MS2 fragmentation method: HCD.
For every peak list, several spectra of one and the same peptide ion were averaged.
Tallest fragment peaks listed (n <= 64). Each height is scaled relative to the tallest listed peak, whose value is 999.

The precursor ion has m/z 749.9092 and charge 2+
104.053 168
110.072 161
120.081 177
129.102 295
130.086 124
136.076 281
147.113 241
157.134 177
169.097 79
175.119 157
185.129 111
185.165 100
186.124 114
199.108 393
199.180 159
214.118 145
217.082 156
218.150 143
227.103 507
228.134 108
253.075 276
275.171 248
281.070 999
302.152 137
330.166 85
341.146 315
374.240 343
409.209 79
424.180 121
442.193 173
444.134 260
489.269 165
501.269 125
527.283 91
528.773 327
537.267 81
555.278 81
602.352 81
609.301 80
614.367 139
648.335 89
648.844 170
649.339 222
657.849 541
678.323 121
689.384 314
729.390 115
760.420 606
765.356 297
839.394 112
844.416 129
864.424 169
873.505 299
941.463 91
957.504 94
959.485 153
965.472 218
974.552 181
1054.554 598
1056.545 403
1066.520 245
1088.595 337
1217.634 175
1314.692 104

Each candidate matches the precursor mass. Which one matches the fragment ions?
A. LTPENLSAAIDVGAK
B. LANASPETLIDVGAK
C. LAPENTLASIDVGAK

Candidate C.

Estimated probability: 99%
Fragment ions: 129.102 (y1-H2O), 130.086 (y1-NH3), 147.113 (y1), 157.134 (a2), 185.129 (b2), 218.150 (y2), 228.134 (internal VGA), 275.171 (y3), 341.146 (internal PEN), 374.240 (y4), 442.193 (internal PENT), 489.269 (y5), 555.278 (internal PENTL), 602.352 (y6), 648.844 (y13-H2O 2+), 649.339 (y13-NH3 2+), 657.849 (y13 2+), 689.384 (y7), 760.420 (y8), 873.505 (y9), 974.552 (y10), 1088.595 (y11), 1217.634 (y12), 1314.692 (y13)